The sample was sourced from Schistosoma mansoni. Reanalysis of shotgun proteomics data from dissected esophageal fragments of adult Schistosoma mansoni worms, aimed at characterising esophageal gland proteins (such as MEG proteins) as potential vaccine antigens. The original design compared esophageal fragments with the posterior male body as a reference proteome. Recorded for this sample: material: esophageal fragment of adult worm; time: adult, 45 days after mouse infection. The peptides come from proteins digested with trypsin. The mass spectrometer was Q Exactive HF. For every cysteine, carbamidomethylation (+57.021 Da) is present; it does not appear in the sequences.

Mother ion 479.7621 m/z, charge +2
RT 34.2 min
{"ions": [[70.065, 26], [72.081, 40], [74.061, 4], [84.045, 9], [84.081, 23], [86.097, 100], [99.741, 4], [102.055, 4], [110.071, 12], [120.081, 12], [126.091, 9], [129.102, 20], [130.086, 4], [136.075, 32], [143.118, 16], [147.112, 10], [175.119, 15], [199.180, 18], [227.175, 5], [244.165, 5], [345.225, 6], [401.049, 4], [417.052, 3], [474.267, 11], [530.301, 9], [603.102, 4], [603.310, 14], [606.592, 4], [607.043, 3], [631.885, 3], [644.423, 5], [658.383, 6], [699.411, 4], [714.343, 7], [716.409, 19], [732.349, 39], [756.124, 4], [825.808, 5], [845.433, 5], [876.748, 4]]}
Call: LLEEEVAR
Conf.: 0.99
Not ruled out: none
Elemental formula: C41H71N11O15; Calculated monoisotopic mass: 957.5131 Da; Cleavages seen: 6 of 7; From protein: Arginine and glutamate-rich protein 1 (G4V7R8); Location: 79-86; Protein's organism: Schistosoma mansoni; Observed mass: 957.510 Da
What each peak is: 72.081 immonium V, 84.045 immonium E-H2O, 86.097 immonium L/I, 102.055 immonium E, 175.119 y1, 199.180 a2, 227.175 b2, 345.225 y3, 474.267 y4, 603.310 y5, 714.343 y6-H2O, 732.349 y6, 845.433 y7